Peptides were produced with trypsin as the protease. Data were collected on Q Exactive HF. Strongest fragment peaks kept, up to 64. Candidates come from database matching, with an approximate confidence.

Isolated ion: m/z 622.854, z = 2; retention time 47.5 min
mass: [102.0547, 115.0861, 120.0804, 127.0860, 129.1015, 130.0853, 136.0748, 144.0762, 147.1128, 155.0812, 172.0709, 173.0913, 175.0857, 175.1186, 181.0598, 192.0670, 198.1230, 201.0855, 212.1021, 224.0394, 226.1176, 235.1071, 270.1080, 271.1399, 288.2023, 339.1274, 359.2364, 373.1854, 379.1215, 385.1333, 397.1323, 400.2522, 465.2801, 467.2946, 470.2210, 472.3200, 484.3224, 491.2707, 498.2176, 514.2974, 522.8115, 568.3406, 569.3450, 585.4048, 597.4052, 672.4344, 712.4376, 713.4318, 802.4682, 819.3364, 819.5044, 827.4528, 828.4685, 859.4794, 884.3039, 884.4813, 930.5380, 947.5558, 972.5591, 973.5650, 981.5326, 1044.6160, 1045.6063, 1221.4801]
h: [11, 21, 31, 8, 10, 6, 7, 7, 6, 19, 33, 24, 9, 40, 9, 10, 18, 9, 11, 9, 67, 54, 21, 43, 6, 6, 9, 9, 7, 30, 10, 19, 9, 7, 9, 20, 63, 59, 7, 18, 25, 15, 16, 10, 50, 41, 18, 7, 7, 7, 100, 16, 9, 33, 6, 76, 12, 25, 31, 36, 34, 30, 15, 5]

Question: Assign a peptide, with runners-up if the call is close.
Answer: AEPQFSIIALR 0.99

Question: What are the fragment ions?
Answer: 102.0547 -> E immonium; 120.0804 -> F immonium; 173.0913 -> a2; 175.1186 -> y1; 201.0855 -> b2; 288.2023 -> y2; 359.2364 -> y3; 373.1854 -> internal PQF; 465.2801 -> y8-H2O(2+); 472.3200 -> y4; 514.2974 -> y9-NH3(2+); 522.8115 -> y9(2+); 585.4048 -> y5; 672.4344 -> y6; 802.4682 -> y7-NH3; 819.5044 -> y7; 930.5380 -> y8-NH3; 947.5558 -> y8; 1044.6160 -> y9

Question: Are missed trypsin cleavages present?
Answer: There are none.

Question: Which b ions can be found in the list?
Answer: b2.

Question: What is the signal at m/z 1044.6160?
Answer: m/z 1044.6160 = y9; the last 9 residues (PQFSIIALR), charge 1+.